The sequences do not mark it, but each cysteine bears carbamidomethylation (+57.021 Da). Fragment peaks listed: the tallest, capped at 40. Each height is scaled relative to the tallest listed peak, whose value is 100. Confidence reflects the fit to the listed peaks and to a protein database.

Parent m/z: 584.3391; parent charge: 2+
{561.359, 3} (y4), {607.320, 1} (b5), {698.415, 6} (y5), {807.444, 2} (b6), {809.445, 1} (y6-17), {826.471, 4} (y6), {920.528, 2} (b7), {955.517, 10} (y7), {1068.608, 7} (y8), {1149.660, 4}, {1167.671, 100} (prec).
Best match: VLEQHK(+72.02)LTK
Est. probability: 90%
Modifications: lactylation on K6; Theoretical neutral mass: 1166.6659 Da; Bonds covered: 7 of 8; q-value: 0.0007; From protein: Radixin (Rdx, P26043); Protein positions: 157-165; Neutral mass: 1166.664 Da; Residues whose order the peaks leave open: T8-K9

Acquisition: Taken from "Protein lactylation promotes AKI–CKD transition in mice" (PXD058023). Organism: Mus musculus. Digest: trypsin. Instrument of acquisition: timsTOF Pro. Fragment peaks have been charge-reduced to 1+ wherever their charge could be determined.